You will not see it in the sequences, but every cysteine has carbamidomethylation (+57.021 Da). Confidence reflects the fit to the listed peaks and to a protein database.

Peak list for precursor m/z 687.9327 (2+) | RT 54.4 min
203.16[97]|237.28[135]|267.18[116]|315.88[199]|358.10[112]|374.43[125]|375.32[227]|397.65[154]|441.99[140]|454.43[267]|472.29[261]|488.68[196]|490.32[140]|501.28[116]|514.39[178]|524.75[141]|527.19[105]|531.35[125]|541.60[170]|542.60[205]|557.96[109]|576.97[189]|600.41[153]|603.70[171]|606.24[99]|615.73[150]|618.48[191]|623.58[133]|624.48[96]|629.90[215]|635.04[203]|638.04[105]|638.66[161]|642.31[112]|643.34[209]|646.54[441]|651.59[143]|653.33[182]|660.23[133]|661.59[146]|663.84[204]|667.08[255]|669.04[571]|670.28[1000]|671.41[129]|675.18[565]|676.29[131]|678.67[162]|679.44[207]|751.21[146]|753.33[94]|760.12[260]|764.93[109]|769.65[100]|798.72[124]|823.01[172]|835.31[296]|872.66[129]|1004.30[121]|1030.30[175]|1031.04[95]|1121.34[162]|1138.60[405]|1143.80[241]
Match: VHQVLLNILIGR
Match probability: 0.90
Modifications: none
Intensity explained: 8%
Bonds covered: 3 of 11
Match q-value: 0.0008
Source protein: UVI-1 protein (BN1708_005060, A0A0G4MD48)
Location: 111-122
Organism: Verticillium longisporum
Neutral mass: 1373.851 Da
Order not shown by the fragments: V1-H2, Q3-L5, L6-L9, I10-R12
Ions assigned: 576.97 is b5; 678.67 is p-H2O^2; 1030.30 is b9; 1138.60 is y10

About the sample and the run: organism=Verticillium longisporum. Experimental condition: strain: Vl43; material: culture supernatant (exoproteome); medium: simulated xylem medium; time: 4 days in test medium after 4 days pre-culture. Digested with trypsin. Fragmentation by CID; spectra measured on LTQ Orbitrap Velos. Fragment tolerance: 0.5 m/z.